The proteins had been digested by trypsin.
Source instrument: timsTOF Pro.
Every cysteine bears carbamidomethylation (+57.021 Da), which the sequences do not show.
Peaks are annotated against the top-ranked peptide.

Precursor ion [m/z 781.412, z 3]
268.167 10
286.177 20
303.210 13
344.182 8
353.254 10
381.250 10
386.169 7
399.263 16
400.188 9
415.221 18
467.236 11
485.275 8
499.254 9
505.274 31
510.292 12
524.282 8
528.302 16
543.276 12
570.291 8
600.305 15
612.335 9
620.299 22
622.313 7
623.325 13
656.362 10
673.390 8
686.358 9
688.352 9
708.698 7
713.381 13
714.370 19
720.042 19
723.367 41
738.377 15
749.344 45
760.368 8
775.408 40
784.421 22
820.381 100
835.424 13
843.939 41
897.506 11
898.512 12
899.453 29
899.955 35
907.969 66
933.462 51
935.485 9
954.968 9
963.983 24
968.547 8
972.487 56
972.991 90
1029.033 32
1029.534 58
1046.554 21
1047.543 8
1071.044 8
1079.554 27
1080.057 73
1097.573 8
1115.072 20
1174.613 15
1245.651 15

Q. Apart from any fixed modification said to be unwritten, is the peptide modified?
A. No modification to report.

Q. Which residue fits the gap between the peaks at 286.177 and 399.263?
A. Observed difference: 113.086. Matching residue: leucine or isoleucine (L/I). Residue mass: 113.084.

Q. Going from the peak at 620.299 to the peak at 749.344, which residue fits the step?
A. Delta = 129.045; match: glutamate (E) (residue mass 129.043).

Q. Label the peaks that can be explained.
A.
505.274	y4
620.299	y5 +D
749.344	y6 +E
820.381	y7 +A
933.462	y8 +I
467.236	y8²⁺
1046.554	y9 +L
1174.613	y10 +Q
1245.651	y11 +A
623.325	y11²⁺
723.367	y13²⁺ +AE
843.939	y15²⁺ +QL
907.969	y16²⁺ +Q
972.487	y17²⁺ +E
1029.033	y18²⁺ +L
686.358	y18³⁺
1079.554	y19²⁺ +T
720.042	y19³⁺
1115.072	y20²⁺ +A
286.177	b3 +IAT
399.263	b4 +L
528.302	b5 +E
656.362	b6 +Q
784.421	b7 +Q
897.506	b8 +L
968.547	b9 +A
1097.573	b10 +E
1029.534	y9-NH3
714.370	y13-H2O²⁺
835.424	y15-NH3²⁺
899.453	y16-NH3²⁺
963.983	y17-NH3²⁺
1071.044	y19-NH3²⁺
268.167	b3-H2O
381.250	b4-H2O
510.292	b5-H2O
775.408	precursor-H2O³⁺
344.182	internal TLE
386.169	internal EQQ
415.221	internal ATLE
499.254	internal LEQQ
898.512	b8 iso1
899.955	y16-NH3²⁺ iso1
972.991	y17²⁺ iso1

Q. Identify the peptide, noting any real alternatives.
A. IATLEQQLAEAQLIAEDSDRK (99%)